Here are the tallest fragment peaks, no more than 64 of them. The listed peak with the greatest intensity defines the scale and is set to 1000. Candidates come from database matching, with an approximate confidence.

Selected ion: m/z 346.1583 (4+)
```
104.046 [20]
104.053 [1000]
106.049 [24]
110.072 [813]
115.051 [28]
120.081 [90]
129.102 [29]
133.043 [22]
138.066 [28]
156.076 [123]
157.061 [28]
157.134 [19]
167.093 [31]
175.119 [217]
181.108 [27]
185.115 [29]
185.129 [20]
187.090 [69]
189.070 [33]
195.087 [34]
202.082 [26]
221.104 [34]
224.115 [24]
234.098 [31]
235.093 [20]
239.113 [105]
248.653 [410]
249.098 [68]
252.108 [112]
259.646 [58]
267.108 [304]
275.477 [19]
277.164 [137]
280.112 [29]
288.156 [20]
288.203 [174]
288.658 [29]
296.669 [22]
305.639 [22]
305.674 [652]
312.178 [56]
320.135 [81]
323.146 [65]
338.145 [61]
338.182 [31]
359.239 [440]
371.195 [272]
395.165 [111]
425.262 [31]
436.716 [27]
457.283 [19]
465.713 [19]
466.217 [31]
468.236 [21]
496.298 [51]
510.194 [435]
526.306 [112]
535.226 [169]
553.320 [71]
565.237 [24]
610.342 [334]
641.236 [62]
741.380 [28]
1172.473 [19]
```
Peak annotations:
- 104.053: imm. M
- 110.072: imm. H
- 305.674: y6^2
- 359.239: y3
- 510.194: b5
- 248.653: y4^2
- 610.342: y6
- 267.108: b2
- 371.195: y7^2
- 175.119: y1
- 288.203: y2
- 277.164: y5^2
- 252.108: int. GGH
- 395.165: b4
- 239.113: a2
- 320.135: b3-18
- 553.320: y5
- 249.098: b2-18
- 323.146: int. GGHA
- 641.236: b6
- 338.145: b3
- 496.298: y4
- 195.087: int. GH
- 189.070: int. MG
- 167.093: int. GH-28
- 185.115: y5^3
- 115.051: int. GG
- 741.380: y7
- 436.716: y8^2
- 185.129: int. AI
- 157.134: int. AI-28
Peptide call: HEAGDMMGGHAIR, probability 0.99
PTMs: none
Chemical formula: C55H88N20O18S2
Precursor mass error: +1.0 ppm
Explained intensity: 82%
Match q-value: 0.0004
Measured neutral mass: 1380.604 Da

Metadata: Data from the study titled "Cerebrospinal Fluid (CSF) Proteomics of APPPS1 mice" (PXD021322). Organism: Mus musculus. Experimental condition: material: cerebrospinal fluid; time: adult. Digest: trypsin. Setup: Q Exactive, HCD.